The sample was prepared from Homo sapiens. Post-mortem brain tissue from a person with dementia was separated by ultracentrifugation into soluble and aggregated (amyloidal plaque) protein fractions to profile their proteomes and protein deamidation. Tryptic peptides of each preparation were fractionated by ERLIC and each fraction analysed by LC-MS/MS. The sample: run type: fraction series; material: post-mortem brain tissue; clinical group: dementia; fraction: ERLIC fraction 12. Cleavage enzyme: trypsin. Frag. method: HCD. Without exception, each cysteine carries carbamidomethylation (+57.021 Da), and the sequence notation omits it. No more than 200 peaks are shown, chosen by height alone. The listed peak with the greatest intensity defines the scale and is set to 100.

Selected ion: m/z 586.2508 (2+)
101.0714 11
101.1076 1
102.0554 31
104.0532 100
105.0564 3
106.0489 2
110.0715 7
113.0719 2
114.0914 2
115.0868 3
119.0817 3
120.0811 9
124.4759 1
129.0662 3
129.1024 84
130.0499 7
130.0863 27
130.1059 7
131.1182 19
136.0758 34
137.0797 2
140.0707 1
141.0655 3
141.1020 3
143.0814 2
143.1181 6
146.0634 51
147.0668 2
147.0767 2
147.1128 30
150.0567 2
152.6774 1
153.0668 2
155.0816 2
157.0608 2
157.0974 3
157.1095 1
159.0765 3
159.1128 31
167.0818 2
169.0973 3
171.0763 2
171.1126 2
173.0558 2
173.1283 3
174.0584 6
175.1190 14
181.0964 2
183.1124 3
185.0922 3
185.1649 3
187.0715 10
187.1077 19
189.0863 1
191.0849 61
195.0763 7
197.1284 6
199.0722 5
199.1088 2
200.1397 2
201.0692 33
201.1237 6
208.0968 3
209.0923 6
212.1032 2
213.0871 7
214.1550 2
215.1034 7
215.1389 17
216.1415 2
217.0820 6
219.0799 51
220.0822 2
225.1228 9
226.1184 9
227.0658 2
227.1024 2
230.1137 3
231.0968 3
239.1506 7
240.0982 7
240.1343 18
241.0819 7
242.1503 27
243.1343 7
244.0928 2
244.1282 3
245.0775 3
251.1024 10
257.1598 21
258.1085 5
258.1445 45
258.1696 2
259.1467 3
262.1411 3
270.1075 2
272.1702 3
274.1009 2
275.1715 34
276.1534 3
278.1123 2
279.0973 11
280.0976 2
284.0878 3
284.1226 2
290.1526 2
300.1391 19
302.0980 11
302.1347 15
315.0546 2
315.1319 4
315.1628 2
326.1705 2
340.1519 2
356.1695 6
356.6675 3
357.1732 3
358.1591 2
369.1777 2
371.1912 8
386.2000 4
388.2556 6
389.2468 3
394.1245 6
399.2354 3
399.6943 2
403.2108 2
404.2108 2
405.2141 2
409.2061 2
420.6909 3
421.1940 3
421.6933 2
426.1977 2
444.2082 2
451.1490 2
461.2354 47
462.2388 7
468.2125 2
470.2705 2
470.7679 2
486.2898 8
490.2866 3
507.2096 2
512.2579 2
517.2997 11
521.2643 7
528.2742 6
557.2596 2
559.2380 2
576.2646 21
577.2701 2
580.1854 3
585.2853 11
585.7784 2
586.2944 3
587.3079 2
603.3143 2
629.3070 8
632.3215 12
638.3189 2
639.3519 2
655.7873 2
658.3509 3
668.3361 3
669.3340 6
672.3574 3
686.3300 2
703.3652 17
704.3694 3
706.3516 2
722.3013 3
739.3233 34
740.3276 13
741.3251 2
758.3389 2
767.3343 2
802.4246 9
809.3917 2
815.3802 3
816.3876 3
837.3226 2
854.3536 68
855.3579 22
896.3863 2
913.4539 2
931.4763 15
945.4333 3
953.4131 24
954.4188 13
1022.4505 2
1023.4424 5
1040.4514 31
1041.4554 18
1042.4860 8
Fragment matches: [(147.1128, "y1 +K"), (275.1715, "y2 +Q"), (461.2354, "y4 +GE"), (576.2646, "y5 +N(deam)"), (739.3233, "y6 +Y"), (854.3536, "y7 +D"), (953.4131, "y8 +V"), (1040.4514, "y9 +S"), (219.0799, "b2 +MS"), (129.1024, "y1-H2O"), (130.0863, "y1-NH3"), (257.1598, "y2-H2O"), (258.1445, "y2-NH3"), (386.2000, "y3-H2O"), (444.2082, "y4-NH3"), (559.2380, "y5-NH3"), (722.3013, "y6-NH3"), (837.3226, "y7-NH3"), (468.2125, "y8-H2O 2+"), (1022.4505, "y9-H2O"), (201.0692, "b2-H2O"), (300.1391, "b3-H2O"), (191.0849, "a2"), (290.1526, "a3"), (159.0765, "int. GE-CO"), (159.1128, "int. SV-CO"), (169.0973, "int. SV-H2O"), (173.0558, "int. N(deam)G"), (187.0715, "int. GE"), (187.1077, "int. SV"), (215.1034, "int. VD"), (230.1137, "int. EQ-CO"), (240.0982, "int. EQ-H2O"), (251.1024, "int. DY-CO"), (258.1085, "int. EQ"), (279.0973, "int. DY"), (284.0878, "int. N(deam)GE-H2O"), (284.1226, "int. SVD-H2O"), (302.0980, "int. N(deam)GE"), (302.1347, "int. SVD"), (315.1319, "int. GEQ"), (394.1245, "int. DYN(deam)"), (451.1490, "int. DYN(deam)G"), (101.0714, "imm. Q"), (101.1076, "imm. K"), (102.0554, "imm. E"), (104.0532, "imm. M"), (136.0758, "imm. Y"), (105.0564, "imm. M M+1"), (130.1059, "y1-H2O M+1"), (137.0797, "imm. Y M+1"), (220.0822, "b2 M+1"), (259.1467, "y2-NH3 M+1"), (280.0976, "int. DY M+1"), (462.2388, "y4 M+1"), (577.2701, "y5 M+1"), (740.3276, "y6 M+1"), (741.3251, "y6 M+2"), (855.3579, "y7 M+1"), (954.4188, "y8 M+1"), (1041.4554, "y9 M+1")]
Proposed peptide: MSVDYN(deam)GEQK - near certain, 99%
Modifications: deamidation on N6 | Elemental formula: C48H74N12O20S | Error: +0.6 ppm | Matched intensity: 64% | Bonds covered: 8 of 9 | Source protein: Inactive phospholipase C-like protein 1 (PLCL1, Q15111) | Neutral mass: 1170.487 Da